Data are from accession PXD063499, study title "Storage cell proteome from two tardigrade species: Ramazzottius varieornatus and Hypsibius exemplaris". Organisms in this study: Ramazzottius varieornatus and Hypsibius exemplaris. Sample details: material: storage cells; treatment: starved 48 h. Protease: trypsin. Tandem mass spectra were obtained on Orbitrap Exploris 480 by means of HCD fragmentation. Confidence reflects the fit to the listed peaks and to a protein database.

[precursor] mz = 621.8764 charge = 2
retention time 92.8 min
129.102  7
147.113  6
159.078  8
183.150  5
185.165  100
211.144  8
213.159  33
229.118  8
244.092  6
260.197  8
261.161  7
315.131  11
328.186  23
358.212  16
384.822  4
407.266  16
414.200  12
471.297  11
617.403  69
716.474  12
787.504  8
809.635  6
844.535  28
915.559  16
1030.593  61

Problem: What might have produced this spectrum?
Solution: VIDAGAVPIFIK, probability 99%

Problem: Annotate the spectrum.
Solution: {"y1": 147.113, "y2": 260.197, "y3": 407.266, "y5": 617.403, "y6": 716.474, "y7": 787.504, "y8": 844.535, "y9": 915.559, "y10": 1030.593, "b2": 213.159, "b3": 328.186, "y1-H2O": 129.102, "a2": 185.165, "internal-PI-CO": 183.150, "internal-PI": 211.144, "internal-ID": 229.118, "internal-DAG": 244.092, "internal-IF": 261.161, "internal-DAGA": 315.131, "internal-PIF": 358.212, "internal-PIFI": 471.297}

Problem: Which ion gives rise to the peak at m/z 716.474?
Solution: At m/z 716.474 the ion is y6, which denotes the last 6 residues (VPIFIK), charge 1+.

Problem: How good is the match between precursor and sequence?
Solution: theoretical_mz=621.8765; error=-0.1 ppm.

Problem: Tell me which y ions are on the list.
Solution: y1, y2, y3, y5, y6, y7, y8, y9 and y10.